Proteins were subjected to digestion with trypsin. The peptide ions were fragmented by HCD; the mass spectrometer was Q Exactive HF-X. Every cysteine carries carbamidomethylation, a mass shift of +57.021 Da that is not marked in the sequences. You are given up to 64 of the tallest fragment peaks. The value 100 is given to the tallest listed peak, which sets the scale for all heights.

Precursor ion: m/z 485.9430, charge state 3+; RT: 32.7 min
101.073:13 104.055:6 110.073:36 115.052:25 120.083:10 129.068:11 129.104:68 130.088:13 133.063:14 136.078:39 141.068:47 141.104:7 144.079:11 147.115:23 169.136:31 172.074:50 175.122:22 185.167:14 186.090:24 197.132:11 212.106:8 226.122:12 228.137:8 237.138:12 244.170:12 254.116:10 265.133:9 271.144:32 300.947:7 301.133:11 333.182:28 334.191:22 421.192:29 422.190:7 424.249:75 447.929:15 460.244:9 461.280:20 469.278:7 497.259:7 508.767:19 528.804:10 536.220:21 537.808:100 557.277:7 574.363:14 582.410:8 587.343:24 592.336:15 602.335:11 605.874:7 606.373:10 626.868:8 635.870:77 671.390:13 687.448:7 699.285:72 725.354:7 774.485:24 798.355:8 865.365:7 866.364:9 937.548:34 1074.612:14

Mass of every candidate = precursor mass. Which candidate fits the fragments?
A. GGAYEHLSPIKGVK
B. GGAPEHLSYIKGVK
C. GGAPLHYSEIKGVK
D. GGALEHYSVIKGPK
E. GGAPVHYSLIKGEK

Candidate E, GGAPVHYSLIKGEK.

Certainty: 99%
Identified fragments: 537.81: y9(2+) | 635.87: y11(2+) | 424.25: y11(3+) | 129.10: y1-18 | 136.08: Imm-Y | 110.07: Imm-H | 937.55: y8 | 169.14: int. PV-28 | 333.18: y3 | 115.05: b2 | 186.09: b3 | 774.49: y7 | 587.34: y10(2+) | 147.12: y1 | 334.19: int. PVH | 461.28: y4 | 447.93: y12(3+) | 574.36: y5 | 1074.61: y9 | 671.39: y12(2+) | 130.09: y1-17 | 101.07: int. GA-28 | 226.12: int. GAP | 237.14: int. VH | 197.13: int. PV | 301.13: int. HY | 129.07: int. GA | 528.80: y9-18(2+) | 265.13: b4-18 | 626.87: y11-18(2+) | 687.45: y6 | 469.28: y8(2+) | 497.26: int. PVHY
Probable second peptide in the scan: NGVYDMDR/2 at m/z 485.21, with 172.07: b2 | 175.12: y1 | 271.14: b3 | 421.19: y3 | 536.22: y4 | 699.29: y5 | 798.36: y6